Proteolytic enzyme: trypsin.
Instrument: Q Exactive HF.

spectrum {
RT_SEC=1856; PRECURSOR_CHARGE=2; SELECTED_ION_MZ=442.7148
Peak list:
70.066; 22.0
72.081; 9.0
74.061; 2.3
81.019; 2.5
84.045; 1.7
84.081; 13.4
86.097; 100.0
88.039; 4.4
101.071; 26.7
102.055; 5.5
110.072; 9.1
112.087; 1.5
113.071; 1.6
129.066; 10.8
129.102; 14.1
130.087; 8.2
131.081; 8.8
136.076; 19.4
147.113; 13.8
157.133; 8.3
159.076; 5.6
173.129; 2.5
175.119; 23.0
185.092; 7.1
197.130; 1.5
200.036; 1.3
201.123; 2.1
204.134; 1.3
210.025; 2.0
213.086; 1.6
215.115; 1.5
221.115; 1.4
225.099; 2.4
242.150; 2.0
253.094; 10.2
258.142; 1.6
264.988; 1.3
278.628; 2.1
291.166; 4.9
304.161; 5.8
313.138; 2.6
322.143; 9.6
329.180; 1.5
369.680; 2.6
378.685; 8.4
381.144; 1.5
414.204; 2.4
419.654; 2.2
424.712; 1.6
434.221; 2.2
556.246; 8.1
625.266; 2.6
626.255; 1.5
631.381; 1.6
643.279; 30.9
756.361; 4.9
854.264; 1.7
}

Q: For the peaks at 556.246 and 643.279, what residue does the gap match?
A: The match is serine (S): gap 87.033, residue mass 87.032.

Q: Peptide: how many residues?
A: 8 residues.

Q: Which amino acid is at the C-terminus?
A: The residue is arginine (R).

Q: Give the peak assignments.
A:
84.05,immonium E-H2O
86.10,immonium L/I
88.04,immonium D
101.07,a2+
102.06,immonium E
110.07,immonium H
112.09,immonium R-NH3
129.07,b2+
173.13,internal-LS-CO
175.12,y1+
201.12,internal-LS
225.10,internal-DH-CO
242.15,b3+
253.09,internal-DH
278.63,y4++
304.16,y2+
313.14,y5-H2O++
322.14,y5++
329.18,b4+
369.68,y6-H2O++
378.69,y6++
414.20,y7++
556.25,y4+
625.27,y5-H2O+
626.26,y5-NH3+
643.28,y5+
756.36,y6+

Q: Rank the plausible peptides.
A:
#1 GALSDHER | 99%